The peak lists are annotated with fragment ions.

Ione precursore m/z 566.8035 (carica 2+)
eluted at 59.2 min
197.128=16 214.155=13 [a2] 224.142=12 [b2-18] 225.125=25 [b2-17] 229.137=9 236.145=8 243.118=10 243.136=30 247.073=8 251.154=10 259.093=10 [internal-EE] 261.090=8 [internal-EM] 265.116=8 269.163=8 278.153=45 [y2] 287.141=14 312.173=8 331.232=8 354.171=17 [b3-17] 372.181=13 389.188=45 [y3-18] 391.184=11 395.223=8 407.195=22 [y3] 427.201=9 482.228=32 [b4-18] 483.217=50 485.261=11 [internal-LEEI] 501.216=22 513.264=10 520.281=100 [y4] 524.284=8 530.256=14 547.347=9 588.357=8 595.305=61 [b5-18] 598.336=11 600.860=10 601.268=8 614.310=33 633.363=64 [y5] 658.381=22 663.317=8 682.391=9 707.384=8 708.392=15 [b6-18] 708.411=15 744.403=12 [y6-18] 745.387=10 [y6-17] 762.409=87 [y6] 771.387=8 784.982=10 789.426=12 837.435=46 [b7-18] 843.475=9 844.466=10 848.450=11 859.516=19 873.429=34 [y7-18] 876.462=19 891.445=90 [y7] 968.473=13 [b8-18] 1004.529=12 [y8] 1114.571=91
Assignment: QLEEILEMK
Chance of being right: 0.99
PTMs: none
Elemental formula: C49H85N11O17S
Theoretical neutral mass: 1131.5846 Da
Backbone bonds with an ion: 7 of 8
Protein match: ERC protein 2 (ERC2, O15083)
Position in protein: 847-855
Residues whose order the peaks leave open: M8-K9

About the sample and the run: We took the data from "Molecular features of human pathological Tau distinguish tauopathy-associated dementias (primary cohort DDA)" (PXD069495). Sample origin: Homo sapiens. The proteins underwent trypsin digestion. Acquisition instrument: timsTOF Pro.